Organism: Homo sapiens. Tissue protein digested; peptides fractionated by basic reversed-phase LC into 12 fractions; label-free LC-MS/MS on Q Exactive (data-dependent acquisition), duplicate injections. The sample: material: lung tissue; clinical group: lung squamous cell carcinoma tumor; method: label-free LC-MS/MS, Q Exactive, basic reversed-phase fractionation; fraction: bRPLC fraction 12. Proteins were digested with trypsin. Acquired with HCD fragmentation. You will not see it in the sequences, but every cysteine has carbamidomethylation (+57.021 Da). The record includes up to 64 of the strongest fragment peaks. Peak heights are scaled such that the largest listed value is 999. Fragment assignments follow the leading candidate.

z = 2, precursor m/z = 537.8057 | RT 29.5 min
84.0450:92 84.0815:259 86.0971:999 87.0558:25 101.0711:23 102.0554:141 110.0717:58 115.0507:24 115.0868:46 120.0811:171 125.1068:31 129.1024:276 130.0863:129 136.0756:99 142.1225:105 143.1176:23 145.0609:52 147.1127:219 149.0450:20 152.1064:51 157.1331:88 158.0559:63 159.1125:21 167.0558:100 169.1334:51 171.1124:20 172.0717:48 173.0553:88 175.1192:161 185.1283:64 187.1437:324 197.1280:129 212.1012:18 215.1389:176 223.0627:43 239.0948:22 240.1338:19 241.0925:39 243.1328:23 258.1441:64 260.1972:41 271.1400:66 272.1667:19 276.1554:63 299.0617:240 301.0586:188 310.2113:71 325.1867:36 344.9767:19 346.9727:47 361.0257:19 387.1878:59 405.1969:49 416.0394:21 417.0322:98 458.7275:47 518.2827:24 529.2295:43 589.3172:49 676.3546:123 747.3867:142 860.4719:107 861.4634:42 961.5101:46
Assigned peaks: 86.0971 Imm-L/I, 187.1437 a_2, 129.1024 y_1-18, 84.0815 Imm-K-17, 147.1127 y_1, 215.1389 b_2, 747.3867 y_7, 102.0554 Imm-E, 130.0863 y_1-17, 197.1280 b_2-18, 676.3546 y_6, 860.4719 y_8, 84.0450 Imm-E-18, 157.1331 int(LA-28), 310.2113 b_3-18, 258.1441 y_2-18, 185.1283 int(LA), 276.1554 y_2, 387.1878 y_3-18, 405.1969 y_3, 589.3172 y_5, 961.5101 y_9, 518.2827 y_4, 243.1328 int(LE)
Putative IDs:
* LTLASALEEK: near certain
Modified residues: none
Molecular formula: C47H83N11O17
Error: +0.0 ppm
Explained intensity: 61%
Cleavages seen: 9 of 9
Protein's organism: Homo sapiens
Measured neutral mass: 1073.597 Da